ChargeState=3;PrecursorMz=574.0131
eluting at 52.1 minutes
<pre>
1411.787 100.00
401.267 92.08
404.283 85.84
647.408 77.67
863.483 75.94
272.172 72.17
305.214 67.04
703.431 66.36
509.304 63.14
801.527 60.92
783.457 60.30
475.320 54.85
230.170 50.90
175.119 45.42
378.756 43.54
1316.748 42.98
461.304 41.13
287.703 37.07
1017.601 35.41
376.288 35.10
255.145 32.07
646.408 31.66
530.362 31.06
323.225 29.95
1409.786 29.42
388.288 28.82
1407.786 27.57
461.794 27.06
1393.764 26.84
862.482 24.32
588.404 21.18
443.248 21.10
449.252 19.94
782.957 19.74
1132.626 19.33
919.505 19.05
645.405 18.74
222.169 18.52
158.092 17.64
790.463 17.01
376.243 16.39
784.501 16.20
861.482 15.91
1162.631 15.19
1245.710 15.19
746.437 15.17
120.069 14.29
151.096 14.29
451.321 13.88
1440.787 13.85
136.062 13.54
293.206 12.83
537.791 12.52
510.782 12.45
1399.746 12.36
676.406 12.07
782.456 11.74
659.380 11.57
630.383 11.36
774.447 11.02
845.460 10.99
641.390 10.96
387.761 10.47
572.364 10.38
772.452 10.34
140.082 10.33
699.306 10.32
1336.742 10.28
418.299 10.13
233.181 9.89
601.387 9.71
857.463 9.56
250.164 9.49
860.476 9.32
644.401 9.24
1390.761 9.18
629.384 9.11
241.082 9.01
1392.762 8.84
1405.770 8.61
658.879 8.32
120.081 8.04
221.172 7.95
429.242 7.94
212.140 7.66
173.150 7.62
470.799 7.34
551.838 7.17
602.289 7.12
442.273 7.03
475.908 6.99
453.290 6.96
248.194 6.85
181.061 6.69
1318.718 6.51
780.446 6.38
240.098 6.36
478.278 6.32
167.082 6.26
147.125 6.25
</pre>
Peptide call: (tmtpro)-VALDSEPK(tmtpro)PR [high, 99%]
Chemical formula: C64[13C]14H132N16[15N]4O22
Calculated mass: 1719.0176 Da
Mass error: -0.1 ppm
Intensity explained: 40%
Bond coverage: 8 of 9
Neutral mass: 1719.017 Da
Residues the ladder does not order: P7-K8
Peak identities: 175.12 y1 | 272.17 y2 | 801.53 y4 | 401.27 y4^2 | 1017.60 y6 | 509.30 y6^2 | 1132.63 y7 | 1245.71 y8 | 1316.75 y9 | 658.88 y9^2 | 404.28 b1 | 475.32 b2 | 588.40 b3 | 703.43 b4 | 790.46 b5 | 919.51 b6 | 158.09 y1-NH3 | 255.15 y2-NH3 | 784.50 y4-NH3 | 772.45 b5-H2O | 376.29 a1 | 746.44 internal SEPK(tmtpro) | 305.21 whole tag | 659.38 y9^2 13C

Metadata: The sample material stems from Mus musculus. Recorded for this sample: run type: fraction series; material: leukemia cells from xenograft; health: CRLF2-rearranged Ph-like B-cell acute lymphoblastic leukemia; treatment: ruxolitinib in vivo; extract: TiO2 phosphopeptide enrichment; mixed channels: ruxolitinib 0, 3, 7, 28, 56 days in two xenograft models; fraction: 15. The digesting enzyme was trypsin. The instrument in this experiment was Q Exactive HF; ions were fragmented by HCD.